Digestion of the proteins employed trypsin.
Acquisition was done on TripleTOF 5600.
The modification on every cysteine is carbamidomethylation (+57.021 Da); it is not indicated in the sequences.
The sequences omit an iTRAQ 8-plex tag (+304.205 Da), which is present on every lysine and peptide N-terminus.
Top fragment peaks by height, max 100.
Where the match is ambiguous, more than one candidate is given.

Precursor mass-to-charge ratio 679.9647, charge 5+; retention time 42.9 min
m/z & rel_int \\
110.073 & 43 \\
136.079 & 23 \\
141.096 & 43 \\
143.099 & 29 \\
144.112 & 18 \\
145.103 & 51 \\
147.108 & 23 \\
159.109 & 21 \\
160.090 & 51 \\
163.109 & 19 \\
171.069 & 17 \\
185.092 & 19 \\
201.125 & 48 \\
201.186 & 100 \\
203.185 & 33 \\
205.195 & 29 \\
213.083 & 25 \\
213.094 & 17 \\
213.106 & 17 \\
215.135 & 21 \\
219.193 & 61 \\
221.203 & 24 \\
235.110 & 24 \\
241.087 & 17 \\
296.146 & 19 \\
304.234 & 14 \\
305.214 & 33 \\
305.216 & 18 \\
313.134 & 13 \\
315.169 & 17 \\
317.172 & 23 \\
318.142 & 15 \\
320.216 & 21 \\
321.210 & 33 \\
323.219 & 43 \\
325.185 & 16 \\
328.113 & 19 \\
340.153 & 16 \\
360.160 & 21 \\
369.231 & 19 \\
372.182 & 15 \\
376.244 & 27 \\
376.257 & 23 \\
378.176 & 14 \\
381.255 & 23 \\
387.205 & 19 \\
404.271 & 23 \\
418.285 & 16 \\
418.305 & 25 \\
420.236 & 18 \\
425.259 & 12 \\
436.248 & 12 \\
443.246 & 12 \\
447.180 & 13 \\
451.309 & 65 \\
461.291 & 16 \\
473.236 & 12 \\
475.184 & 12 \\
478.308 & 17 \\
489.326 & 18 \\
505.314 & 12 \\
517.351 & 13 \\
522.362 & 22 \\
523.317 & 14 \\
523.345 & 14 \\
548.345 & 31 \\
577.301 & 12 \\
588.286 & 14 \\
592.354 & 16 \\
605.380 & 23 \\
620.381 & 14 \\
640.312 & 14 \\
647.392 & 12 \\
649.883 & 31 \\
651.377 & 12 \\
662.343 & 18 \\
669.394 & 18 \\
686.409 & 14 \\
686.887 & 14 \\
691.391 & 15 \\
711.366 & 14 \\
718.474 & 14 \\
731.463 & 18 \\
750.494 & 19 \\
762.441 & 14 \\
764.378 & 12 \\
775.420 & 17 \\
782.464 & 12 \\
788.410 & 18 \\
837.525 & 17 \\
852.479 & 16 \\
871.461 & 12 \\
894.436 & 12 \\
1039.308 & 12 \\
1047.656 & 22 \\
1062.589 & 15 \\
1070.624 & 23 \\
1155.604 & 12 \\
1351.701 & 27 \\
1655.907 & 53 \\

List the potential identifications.
AFKDIDIEDLEELDPDFIM[Oxidation]AK
Estimated probability: 99%
Other possibilities: none in contention

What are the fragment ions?
305.214: cleaved tag, 376.244: b_1, 451.309: y_1, 478.308: b_3^2, 505.314: b_2-H2O, 522.362: y_2, 523.317: b_2, 592.354: b_5^2, 649.883: b_6^2, 651.377: y_3-H2O, 669.394: y_3, 718.474: y_4-CH4SO, 762.441: b_8-NH3^2, 782.464: y_4, 1070.624: b_4, 1351.701: y_9-H2O, 1655.907: b_9

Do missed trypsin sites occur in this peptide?
1 (after K3).

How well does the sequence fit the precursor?
Theoretical m/z = 679.9670, thus error = -3.4 ppm.

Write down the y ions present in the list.
y1, y2, y3 and y4.